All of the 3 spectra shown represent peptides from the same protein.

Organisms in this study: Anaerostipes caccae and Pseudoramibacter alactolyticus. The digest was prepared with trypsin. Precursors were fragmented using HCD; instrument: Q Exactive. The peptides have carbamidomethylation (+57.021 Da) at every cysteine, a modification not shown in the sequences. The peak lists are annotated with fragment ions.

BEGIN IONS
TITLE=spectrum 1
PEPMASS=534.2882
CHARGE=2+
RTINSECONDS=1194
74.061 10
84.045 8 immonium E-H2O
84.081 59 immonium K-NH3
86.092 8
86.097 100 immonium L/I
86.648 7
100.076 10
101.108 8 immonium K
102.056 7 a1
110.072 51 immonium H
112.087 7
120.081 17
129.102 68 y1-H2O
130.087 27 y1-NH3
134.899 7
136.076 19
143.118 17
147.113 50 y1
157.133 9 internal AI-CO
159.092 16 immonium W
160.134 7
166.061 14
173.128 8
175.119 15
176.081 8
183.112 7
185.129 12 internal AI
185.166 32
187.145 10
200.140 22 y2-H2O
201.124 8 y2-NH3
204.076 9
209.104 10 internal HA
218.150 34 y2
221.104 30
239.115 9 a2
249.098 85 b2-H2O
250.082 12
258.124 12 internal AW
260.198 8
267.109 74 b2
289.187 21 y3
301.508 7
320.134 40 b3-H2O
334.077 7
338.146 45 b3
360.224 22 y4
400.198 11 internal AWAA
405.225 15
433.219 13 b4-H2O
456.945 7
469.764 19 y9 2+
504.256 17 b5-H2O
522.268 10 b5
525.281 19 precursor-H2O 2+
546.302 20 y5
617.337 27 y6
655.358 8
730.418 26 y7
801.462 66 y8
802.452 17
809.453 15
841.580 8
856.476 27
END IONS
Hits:
* EHAIAWAAAK: 0.99

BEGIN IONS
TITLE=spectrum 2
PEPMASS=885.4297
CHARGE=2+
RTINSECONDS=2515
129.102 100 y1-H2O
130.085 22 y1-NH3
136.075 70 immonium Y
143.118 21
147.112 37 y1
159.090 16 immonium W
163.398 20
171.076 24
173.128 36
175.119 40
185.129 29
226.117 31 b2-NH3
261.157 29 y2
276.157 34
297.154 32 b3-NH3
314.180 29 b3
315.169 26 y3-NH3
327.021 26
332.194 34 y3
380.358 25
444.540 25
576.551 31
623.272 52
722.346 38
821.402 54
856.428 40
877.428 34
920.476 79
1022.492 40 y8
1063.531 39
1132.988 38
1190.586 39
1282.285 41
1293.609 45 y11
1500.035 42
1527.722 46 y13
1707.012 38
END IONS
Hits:
* KNAYEAAEWIDFANK: 0.99

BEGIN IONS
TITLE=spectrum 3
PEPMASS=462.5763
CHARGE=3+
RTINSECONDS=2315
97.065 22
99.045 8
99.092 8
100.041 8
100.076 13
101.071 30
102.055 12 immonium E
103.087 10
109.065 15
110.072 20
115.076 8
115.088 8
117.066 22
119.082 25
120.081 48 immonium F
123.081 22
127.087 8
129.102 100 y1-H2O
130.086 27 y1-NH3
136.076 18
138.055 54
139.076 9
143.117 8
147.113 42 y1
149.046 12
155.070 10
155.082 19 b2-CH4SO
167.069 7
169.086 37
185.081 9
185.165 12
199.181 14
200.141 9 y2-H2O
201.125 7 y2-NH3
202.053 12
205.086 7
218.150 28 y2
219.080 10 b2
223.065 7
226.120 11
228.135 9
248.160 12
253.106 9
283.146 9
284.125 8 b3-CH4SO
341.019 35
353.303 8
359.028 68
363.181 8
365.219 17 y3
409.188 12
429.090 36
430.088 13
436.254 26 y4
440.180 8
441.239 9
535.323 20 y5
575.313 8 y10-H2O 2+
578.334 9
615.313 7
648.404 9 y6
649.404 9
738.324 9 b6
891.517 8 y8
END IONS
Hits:
* AM[Oxidation]EFDKLVAFAK: 0.99

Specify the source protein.
Phosphoribosylamine--glycine ligase (purD, B0MGP7, Anaerostipes caccae).

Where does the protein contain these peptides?
EHAIAWAAAK (12-21), AMEFDKLVAFAK (48-59), KNAYEAAEWIDFANK (396-410).

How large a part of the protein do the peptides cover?
Covered: 37 of 423 residues = 9%.